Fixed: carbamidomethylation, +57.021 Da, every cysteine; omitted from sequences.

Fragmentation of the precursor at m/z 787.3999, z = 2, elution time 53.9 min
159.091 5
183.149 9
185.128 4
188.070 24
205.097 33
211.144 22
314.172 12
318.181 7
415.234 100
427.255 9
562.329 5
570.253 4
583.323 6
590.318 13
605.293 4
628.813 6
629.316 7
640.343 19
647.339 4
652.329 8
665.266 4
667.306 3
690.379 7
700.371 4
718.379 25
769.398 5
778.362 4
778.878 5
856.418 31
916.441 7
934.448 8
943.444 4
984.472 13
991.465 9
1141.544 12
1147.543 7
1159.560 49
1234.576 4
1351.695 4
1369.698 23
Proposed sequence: LAELYGASEGPAPLW (99%)
Modified residues: none | Elemental formula: C74H108N16O22 | Calculated monoisotopic mass: 1572.7824 Da | Intensity explained: 84%
Annotated peaks:
- y3, 415.234
- b12, 1159.560
- y1, 205.097
- y8, 856.418
- b7, 718.379
- b14, 1369.698
- internal PL, 211.144
- y6, 640.343
- b5, 590.318
- y10, 984.472
- b3, 314.172
- b12-H2O, 1141.544
- b4, 427.255
- internal PL-CO, 183.149
- b10, 991.465
- b9, 934.448
- a7, 690.379
- y2, 318.181
- b9-H2O, 916.441
- y11, 1147.543
- y5, 583.323
- parent-NH3(2+), 778.878
- imm. W, 159.091
- b6, 647.339
- b14-H2O, 1351.695
- b7-H2O, 700.371
- b2, 185.128

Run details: Sample conditions: run type: standard. The peptide ions were fragmented by HCD. The peptides are synthetic standards.